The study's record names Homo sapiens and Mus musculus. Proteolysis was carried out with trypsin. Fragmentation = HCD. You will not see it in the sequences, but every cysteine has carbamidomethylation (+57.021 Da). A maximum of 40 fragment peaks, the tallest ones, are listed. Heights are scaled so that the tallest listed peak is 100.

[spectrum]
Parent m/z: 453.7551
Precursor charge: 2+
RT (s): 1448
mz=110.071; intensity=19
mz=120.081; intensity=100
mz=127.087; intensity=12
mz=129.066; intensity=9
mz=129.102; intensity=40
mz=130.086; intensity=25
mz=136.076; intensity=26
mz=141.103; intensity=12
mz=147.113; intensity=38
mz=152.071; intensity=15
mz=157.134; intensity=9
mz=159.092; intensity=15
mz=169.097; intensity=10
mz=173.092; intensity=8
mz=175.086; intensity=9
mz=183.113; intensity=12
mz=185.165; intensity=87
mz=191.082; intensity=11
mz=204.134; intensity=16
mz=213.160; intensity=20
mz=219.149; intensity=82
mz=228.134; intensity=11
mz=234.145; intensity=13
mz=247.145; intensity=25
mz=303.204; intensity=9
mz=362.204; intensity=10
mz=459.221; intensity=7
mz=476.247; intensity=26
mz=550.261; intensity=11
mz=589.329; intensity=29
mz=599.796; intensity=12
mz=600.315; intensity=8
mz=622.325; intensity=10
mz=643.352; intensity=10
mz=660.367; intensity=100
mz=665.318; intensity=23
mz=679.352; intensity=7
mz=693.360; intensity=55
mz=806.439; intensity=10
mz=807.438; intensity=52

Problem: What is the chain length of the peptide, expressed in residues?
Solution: It contains 8 residues.

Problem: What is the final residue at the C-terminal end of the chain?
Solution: Lysine (K).

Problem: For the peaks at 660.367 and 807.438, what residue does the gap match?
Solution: The match is phenylalanine (F): gap 147.071, residue mass 147.068.

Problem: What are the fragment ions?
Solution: 147.113 [y1+], 362.204 [y3+], 476.247 [y4+], 589.329 [y5+], 660.367 [y6+], 807.438 [y7+], 247.145 [b2+], 129.102 [y1-H2O+], 130.086 [y1-NH3+], 459.221 [y4-NH3+], 219.149 [a2+], 228.134 [internal-IN], 120.081 [immonium F]

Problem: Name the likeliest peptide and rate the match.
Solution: VFAINNTK (99%)

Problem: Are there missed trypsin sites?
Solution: No missed cleavages.